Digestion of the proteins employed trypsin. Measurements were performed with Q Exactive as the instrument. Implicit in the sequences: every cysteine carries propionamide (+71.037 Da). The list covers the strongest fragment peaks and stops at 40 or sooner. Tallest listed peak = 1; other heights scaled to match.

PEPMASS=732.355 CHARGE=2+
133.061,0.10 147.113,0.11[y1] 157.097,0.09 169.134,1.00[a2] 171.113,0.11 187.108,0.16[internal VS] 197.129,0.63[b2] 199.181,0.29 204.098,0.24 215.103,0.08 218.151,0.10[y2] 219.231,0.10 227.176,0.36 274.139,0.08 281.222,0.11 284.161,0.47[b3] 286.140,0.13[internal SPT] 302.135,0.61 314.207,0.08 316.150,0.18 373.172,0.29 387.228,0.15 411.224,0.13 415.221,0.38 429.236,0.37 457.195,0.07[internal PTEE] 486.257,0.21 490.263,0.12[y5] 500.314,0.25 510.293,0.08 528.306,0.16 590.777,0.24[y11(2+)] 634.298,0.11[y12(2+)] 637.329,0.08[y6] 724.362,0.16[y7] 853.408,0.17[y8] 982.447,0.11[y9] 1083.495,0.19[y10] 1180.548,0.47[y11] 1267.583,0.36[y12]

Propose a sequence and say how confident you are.
PVSPTEESFSNAAK (high)